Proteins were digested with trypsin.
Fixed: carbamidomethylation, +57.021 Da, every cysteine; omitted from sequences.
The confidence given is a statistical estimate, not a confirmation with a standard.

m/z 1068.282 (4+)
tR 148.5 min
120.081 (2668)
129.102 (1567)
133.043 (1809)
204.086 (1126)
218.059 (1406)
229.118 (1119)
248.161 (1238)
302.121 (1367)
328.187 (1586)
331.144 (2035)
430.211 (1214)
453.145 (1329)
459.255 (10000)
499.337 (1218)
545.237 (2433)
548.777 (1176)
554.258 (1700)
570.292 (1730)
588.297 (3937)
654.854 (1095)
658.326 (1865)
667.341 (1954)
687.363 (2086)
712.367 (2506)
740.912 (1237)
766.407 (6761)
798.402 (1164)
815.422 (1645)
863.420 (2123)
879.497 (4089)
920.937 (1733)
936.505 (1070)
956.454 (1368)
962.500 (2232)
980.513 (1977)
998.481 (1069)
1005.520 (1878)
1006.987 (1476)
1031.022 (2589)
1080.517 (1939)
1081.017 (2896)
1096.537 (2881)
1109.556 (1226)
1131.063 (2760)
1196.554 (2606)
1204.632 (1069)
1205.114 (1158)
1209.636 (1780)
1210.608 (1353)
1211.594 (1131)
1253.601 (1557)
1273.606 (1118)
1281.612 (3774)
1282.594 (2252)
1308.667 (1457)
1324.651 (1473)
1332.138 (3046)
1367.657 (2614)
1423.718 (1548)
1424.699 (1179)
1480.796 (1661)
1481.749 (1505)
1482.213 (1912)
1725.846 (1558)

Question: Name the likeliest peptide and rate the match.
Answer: ISHTDLVIGCLVDLATGLMTFTAN(deam)GKESNTFFQVEPNTK 0.98

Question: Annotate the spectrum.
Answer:
248.161: y2
459.255: y4
588.297: y5
687.363: y6
815.422: y7
962.500: y8
1109.556: y9
1210.608: y10
1324.651: y11
1725.846: y15
863.420: y15^2
920.937: y16^2
956.454: y17^2
1006.987: y18^2
1080.517: y19^2
1196.554: y21^2
1281.612: y23^2
1332.138: y24^2
1367.657: y25^2
554.258: b5
667.341: b6
766.407: b7
879.497: b8
936.505: b9
1096.537: b10
548.777: b10^2
1209.636: b11
654.854: b12^2
1423.718: b13
712.367: b13^2
1005.520: b19^2
129.102: y1-H2O
570.292: y5-H2O
798.402: y7-NH3
998.481: y18-NH3^2
218.059: int(GC)
229.118: int(DL)
328.187: int(DLV)
331.144: int(IGC)
430.211: int(VIGC)
120.081: immonium F
133.043: immonium C(cam)
1081.017: y19^2 M+1

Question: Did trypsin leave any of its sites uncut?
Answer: missed=1; after K26.

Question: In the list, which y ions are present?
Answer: y2, y4, y5, y6, y7, y8, y9, y10, y11, y15, y16, y17, y18, y19, y21, y23, y24 and y25.